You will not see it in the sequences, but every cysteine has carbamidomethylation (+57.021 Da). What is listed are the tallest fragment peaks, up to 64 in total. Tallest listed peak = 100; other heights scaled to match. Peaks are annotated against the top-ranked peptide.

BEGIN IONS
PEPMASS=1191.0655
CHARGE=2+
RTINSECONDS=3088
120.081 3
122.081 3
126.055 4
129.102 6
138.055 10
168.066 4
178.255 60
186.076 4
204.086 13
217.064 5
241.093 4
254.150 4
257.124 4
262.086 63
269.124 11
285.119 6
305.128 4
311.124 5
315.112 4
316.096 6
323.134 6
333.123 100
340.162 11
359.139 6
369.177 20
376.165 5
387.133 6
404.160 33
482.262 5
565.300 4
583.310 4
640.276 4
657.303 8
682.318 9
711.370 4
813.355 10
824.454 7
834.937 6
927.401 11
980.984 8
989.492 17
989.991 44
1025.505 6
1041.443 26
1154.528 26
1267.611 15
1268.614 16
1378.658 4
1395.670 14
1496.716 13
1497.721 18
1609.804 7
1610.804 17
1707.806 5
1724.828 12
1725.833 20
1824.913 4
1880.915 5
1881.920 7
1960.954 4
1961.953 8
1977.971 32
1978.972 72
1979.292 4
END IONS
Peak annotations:
  311.124 y(2) +YE
  682.318 y(5) +RSQ
  813.355 y(6) +M
  927.401 y(7) +N
  1041.443 y(8) +N
  1154.528 y(9) +L
  1267.611 y(10) +L
  1395.670 y(11) +Q
  1496.716 y(12) +T
  1609.804 y(13) +L
  1724.828 y(14) +D
  1880.915 y(16) +GV
  1977.971 y(17) +P
  989.492 y(17)^2
  262.086 b(2) +M(+15.99)N
  333.123 b(3) +A
  404.160 b(4) +A
  657.303 b(7) +PGV
  1707.806 y(14)-17
  1960.954 y(17)-17
  980.984 y(17)-17^2
  269.124 b(3)-64
  315.112 b(3)-18
  316.096 b(3)-17
  340.162 b(4)-64
  387.133 b(4)-17
  640.276 b(7)-17
  305.128 a(3)
  376.165 a(4)
  254.150 internal PGV
  257.124 internal NAA
  369.177 internal PGVD
  482.262 internal PGVDL
  583.310 internal PGVDLT
  1268.614 y(10) iso1
  1497.721 y(12) iso1
  1725.833 y(14) iso1
  1881.920 y(16) iso1
  1961.953 y(17)-17 iso1
  1978.972 y(17) iso1
Proposed peptides: {"M(+15.99)NAAPGVDLTQLLNNMRSQYE": "99%"}
Mods: oxidation on M1; Molecular formula: C99H161N29O35S2; Calculated mass: 2380.1151 Da; Protein match: Keratin, type I cytoskeletal 10 (KRT10, P13645); Residues: 306-326; Protein's organism: Homo sapiens

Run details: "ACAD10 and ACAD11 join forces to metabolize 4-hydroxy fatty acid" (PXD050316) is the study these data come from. Source organism: Homo sapiens. Recorded for this sample: material: cell lysate affinity pull-down; extract: anti-HA pull-down. The peptides come from proteins digested with Glu-C. For these measurements the instrument was Orbitrap Fusion Lumos and fragmentation was done by HCD.